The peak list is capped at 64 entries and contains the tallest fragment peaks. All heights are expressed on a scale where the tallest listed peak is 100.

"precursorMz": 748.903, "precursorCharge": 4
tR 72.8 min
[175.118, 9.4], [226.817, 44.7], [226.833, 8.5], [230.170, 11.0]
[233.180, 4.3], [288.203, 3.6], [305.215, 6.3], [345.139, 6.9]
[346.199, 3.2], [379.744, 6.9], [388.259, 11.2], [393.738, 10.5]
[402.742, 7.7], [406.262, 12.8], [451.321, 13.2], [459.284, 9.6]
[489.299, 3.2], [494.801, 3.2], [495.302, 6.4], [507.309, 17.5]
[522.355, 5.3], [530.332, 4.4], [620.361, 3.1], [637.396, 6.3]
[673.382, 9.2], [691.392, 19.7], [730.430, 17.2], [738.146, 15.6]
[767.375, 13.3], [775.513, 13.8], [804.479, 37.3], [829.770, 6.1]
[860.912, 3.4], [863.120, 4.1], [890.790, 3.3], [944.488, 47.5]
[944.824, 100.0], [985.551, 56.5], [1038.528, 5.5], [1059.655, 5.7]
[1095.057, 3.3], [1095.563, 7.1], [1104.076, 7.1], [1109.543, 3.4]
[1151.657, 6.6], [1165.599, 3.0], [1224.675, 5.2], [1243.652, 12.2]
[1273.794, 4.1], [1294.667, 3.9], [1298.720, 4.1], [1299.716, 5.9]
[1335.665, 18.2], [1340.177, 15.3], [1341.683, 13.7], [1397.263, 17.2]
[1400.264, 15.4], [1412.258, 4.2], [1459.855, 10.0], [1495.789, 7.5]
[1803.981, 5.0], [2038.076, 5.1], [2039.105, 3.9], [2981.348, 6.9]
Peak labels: 175.118 -> y1; 305.215 -> cleaved tag; 379.744 -> y4-17(2+); 388.259 -> y4(2+); 406.262 -> b1; 489.299 -> b2-18; 507.309 -> b2; 530.332 -> y7(2+); 637.396 -> y9(2+); 673.382 -> b4-18; 691.392 -> b4; 730.430 -> y11(2+); 775.513 -> y4; 804.479 -> b5; 863.120 -> y21(3+); 1038.528 -> y16(2+); 1059.655 -> y7; 1095.057 -> y17(2+); 1095.563 -> y17(2+) iso1; 1151.657 -> b8; 1243.652 -> y20(2+); 1273.794 -> y9; 1459.855 -> y11
Top hit: (tmtpro)-TTPSIIAYTQDGETLVGQPAK(tmtpro)R with a calcium ion in place of two protons (+37.947 Da); the site is not settled, probability 90%

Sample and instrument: Digestion: trypsin. Run on Orbitrap Fusion Lumos.